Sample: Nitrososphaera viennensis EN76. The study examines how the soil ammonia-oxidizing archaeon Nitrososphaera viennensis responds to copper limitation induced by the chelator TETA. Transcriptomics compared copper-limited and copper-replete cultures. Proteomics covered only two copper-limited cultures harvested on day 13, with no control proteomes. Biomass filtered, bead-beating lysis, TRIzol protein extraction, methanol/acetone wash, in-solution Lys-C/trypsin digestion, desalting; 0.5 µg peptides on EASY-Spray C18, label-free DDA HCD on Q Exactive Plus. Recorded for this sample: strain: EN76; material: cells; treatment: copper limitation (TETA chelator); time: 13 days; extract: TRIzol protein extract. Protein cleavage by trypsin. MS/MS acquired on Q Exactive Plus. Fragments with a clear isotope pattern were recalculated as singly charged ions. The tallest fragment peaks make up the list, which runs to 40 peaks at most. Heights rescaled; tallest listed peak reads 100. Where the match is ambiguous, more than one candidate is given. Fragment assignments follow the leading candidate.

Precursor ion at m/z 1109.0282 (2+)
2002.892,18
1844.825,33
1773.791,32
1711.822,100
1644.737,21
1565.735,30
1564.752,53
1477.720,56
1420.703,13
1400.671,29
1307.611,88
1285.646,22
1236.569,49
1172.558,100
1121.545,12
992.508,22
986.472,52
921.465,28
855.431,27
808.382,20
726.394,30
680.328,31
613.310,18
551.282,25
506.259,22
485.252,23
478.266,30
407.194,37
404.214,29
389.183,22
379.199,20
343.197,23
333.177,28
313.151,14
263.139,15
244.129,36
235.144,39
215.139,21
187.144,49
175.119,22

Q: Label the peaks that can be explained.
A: 235.144 [a2], 244.129 [int(SGV)], 263.139 [b2], 333.177 [y3], 379.199 [a4], 389.183 [b4-H2O], 404.214 [y4], 407.194 [b4], 478.266 [a5], 506.259 [b5], 551.282 [y5], 680.328 [y6], 808.382 [y7], 921.465 [y8], 992.508 [y9], 1121.545 [y10], 1236.569 [y11], 1307.611 [y12], 1420.703 [y13], 1477.720 [y14], 1564.752 [y15], 1711.822 [y16]

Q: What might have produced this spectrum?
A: VYSGVFSGLADEALQEFAGEK
Reliability: 0.90

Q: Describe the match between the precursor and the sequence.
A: The mass error is -9.9 ppm, as the calculated m/z is 1109.0391.

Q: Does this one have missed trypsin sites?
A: None.

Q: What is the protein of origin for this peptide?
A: Putative threonyl/alanyl tRNA ligase second additional domain protein (NVIE_014190, A0A060HGA1), residues 224 to 244.